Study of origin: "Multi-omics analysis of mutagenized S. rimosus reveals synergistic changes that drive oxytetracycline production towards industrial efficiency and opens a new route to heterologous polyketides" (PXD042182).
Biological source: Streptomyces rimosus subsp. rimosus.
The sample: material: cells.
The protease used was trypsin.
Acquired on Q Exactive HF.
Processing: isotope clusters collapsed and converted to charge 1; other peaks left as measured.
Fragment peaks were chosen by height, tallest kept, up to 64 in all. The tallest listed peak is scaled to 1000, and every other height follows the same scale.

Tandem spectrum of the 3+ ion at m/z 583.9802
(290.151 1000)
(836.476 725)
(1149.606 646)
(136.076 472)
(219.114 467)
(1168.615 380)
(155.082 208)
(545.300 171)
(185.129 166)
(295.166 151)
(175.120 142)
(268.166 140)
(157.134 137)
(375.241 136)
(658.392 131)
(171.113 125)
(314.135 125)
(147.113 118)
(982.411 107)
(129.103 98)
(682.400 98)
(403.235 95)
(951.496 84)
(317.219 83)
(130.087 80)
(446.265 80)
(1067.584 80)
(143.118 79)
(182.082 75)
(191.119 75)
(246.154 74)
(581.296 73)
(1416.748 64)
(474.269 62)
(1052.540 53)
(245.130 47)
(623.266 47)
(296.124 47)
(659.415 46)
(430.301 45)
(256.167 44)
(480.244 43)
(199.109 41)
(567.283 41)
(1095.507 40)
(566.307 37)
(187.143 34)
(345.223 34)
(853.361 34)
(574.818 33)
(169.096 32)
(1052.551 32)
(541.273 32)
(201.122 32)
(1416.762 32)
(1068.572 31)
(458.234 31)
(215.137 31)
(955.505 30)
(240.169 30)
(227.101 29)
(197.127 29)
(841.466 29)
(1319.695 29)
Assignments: 136.076 Imm-Y, 143.118 a2, 171.113 b2, 175.120 y1, 268.166 PGL internal, 296.124 PTD-H2O internal, 314.135 PTD internal, 581.296 PGLPTD internal, 682.400 y6, 836.476 y8, 951.496 y9, 1052.551 y10, 1149.606 y11, 1416.762 y14
Possible peptides: {"VAYPGLPTDPGHVIASR": "confident"}
Formula: C79H124N22O23
Monoisotopic mass: 1748.9210 Da
Mass error: -1.3 ppm
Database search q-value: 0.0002
Protein match: Cystathionine gamma-synthase (metB3, A0ABY3ZDI7)
Position in protein: 298-314
Observed mass: 1748.919 Da
Residues whose order the peaks leave open: V1-A2, P4-L6, P10-G11, H12-S16